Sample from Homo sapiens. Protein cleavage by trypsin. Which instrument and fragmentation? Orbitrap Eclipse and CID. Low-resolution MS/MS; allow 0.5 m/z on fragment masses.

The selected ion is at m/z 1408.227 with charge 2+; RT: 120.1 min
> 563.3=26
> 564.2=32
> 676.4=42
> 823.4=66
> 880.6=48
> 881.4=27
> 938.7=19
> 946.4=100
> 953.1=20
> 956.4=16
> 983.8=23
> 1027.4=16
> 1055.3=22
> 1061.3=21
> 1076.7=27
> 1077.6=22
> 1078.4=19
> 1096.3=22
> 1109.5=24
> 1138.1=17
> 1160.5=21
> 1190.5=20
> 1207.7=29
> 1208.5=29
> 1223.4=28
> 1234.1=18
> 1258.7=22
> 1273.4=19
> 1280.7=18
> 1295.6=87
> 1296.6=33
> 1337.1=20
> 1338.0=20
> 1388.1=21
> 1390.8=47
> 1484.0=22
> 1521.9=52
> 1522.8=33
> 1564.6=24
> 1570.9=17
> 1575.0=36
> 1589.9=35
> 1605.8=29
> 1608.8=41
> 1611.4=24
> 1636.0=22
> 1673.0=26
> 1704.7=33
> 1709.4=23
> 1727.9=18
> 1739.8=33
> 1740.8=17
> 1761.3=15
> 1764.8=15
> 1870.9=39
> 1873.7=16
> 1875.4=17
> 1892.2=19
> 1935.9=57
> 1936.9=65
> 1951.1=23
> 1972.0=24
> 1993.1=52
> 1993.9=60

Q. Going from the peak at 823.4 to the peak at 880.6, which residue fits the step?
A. The gap equals 57.2 and corresponds to glycine (G), which has a residue mass of 57.0.

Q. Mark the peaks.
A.
| m/z | ion |
|---|---|
| 946.4 | y8 |
| 1061.3 | y9 +D |
| 1295.6 | y11 +SF |
| 1521.9 | y13 +IL |
| 1608.8 | y14 +S |
| 1739.8 | y15 +M |
| 1935.9 | y17 +PV |
| 1993.1 | y18 +G |
| 563.3 | b2 +[+304.2071]-EE |
| 676.4 | b3 +I |
| 823.4 | b4 +F |
| 880.6 | b5 +G |
| 1076.7 | b7 +PV |
| 1207.7 | b8 +M |
| 1589.9 | b12-H2O |
| 881.4 | b5 iso1 |
| 1077.6 | b7 iso1 |
| 1296.6 | y11 iso1 |
| 1522.8 | y13 iso1 |
| 1740.8 | y15 iso1 |
| 1936.9 | y17 iso1 |
| 1993.9 | y18 iso1 |

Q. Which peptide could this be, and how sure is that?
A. [+304.2071]-EEIFGPVMSILSFDTEAEVLER, 99%

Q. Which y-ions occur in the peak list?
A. y8, y9, y11, y13, y14, y15, y17 and y18.